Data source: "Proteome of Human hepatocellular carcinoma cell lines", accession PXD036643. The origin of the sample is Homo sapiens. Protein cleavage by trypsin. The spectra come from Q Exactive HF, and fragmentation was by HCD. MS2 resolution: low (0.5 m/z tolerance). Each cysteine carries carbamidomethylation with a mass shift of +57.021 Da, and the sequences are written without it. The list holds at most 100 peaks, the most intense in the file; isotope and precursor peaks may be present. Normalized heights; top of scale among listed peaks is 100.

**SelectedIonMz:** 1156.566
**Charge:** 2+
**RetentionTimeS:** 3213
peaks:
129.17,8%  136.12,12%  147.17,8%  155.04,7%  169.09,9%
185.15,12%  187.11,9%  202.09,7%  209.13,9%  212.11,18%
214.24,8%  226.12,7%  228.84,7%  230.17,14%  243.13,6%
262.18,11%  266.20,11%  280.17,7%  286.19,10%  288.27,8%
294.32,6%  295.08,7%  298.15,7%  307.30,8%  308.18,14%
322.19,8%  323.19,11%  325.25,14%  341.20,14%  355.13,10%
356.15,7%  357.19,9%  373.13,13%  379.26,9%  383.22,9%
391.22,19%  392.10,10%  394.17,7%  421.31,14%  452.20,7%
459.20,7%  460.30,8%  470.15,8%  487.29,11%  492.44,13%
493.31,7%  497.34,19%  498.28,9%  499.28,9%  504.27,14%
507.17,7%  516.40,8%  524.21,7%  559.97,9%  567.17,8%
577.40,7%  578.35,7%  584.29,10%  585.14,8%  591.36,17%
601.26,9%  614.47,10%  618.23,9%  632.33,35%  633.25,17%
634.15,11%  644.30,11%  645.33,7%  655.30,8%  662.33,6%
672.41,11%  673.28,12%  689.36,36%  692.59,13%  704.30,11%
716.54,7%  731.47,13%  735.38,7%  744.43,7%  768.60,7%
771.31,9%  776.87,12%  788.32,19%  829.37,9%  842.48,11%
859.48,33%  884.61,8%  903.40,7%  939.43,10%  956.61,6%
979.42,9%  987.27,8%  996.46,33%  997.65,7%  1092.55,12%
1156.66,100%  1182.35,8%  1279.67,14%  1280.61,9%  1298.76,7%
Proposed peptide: QTIGN[Deamidated]SCGTIGLIHAVANNQDK
Certainty: fairly confident, 85%
Molecular formula: C95H158N30O35S; Calculated monoisotopic mass: 2311.1227 Da; Bonds covered: 10 of 21; Protein match: Ubiquitin carboxyl-terminal hydrolase isozyme L1 (UCHL1, P09936); Protein's organism: Homo sapiens
Annotation:
* 689.36 = y6
* 996.46 = y9
* 859.48 = y8
* 497.34 = b5-18
* 788.32 = y7
* 212.11 = b2-18
* 230.17 = b2
* 1279.67 = y12
* 504.27 = y4
* 325.25 = b3-18
* 1092.55 = y10-17 or y21^2
* 262.18 = y2
* 584.29 = b6-18
* 601.26 = y5-17
* 383.22 = b4-17
* 1280.61 = y12+i
* 618.23 = y5
* 129.17 = y1-18
* 147.17 = y1
* 997.65 = y9+i
* 1298.76 = b13-18
* 202.09 = a2
* 903.40 = b9-17